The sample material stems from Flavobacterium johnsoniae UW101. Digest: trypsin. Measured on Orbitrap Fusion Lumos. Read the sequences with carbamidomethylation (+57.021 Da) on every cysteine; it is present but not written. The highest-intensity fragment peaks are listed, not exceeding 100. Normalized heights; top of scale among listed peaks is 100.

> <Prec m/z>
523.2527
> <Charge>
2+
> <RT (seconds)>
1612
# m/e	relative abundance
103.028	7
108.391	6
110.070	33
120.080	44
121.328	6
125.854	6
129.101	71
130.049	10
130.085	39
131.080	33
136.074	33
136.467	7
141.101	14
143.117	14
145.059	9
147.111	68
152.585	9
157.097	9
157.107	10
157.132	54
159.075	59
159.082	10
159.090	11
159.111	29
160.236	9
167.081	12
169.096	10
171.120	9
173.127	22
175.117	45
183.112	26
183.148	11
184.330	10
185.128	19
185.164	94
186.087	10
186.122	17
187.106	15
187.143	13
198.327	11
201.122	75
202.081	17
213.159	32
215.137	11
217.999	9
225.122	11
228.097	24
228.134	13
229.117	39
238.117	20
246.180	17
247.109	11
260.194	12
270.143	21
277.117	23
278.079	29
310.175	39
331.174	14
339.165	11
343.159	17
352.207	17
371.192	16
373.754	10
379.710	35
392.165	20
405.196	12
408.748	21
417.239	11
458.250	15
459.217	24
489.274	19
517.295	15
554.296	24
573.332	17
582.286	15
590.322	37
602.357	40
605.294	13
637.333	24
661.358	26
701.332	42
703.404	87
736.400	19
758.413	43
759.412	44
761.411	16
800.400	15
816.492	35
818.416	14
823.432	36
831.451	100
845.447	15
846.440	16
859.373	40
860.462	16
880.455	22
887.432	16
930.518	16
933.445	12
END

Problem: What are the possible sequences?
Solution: TGSVM(+15.99)MLYK
Match confidence: 0.90
Alternatives: TGSVMM(+15.99)LYK (0.05)

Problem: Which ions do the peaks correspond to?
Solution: 129.101 y1-H2O | 130.085 y1-NH3 | 131.080 a2 | 136.074 imm Y | 147.111 y1 | 159.075 b2 | 228.097 b3-H2O | 310.175 y2 | 554.296 y4 | 637.333 y5-CH4SO | 701.332 y5 | 736.400 y6-CH4SO | 800.400 y6 | 823.432 y7-CH4SO | 880.455 y8-CH4SO | 887.432 y7
Further peaks fit a co-eluting peptide: LSSPATLNSR (2+, m/z 523.28): 175.117 y1 | 201.122 b2 | 489.274 y4 | 590.322 y5 | 661.358 y6 | 758.413 y7 | 845.447 y8